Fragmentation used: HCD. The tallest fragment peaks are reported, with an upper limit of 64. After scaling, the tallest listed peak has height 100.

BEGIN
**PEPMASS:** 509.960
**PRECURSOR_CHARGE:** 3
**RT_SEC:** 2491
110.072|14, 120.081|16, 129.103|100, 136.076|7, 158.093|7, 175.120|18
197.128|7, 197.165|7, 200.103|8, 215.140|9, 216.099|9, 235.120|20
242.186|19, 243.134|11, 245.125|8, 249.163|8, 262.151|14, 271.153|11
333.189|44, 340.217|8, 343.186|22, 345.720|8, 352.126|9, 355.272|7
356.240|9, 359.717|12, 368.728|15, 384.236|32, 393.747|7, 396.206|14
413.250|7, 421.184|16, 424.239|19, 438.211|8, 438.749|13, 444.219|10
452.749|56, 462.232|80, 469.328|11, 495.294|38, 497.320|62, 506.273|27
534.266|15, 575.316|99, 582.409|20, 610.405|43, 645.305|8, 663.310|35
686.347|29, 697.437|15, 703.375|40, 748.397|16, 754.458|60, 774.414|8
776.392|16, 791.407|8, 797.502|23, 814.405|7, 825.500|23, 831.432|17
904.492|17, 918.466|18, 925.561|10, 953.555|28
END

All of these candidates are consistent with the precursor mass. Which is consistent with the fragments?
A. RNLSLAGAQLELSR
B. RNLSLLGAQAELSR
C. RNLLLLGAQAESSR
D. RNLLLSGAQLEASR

D

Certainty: near certain
What each peak is: 575.32 -> y5; 462.23 -> y4; 497.32 -> b4; 754.46 -> b7; 333.19 -> y3; 610.41 -> b5; 703.38 -> y6; 384.24 -> b3; 686.35 -> y6-NH3; 953.56 -> b9; 825.50 -> b8; 797.50 -> a8; 343.19 -> y6-H2O 2+; 582.41 -> a5; 175.12 -> y1; 918.47 -> y9; 831.43 -> y8; 697.44 -> b6; 368.73 -> b7-H2O 2+; 262.15 -> y2; 243.13 -> internal LE; 469.33 -> a4; 271.15 -> b2; 925.56 -> a9; 444.22 -> y4-H2O; 216.10 -> internal SGA; 215.14 -> internal LE-CO; 356.24 -> a3; 200.10 -> internal AQ; 245.13 -> y2-NH3; 340.22 -> b6-H2O 2+; 774.41 -> y7; 249.16 -> b4 2+; 158.09 -> y1-NH3; 413.25 -> b8 2+; 814.41 -> y8-NH3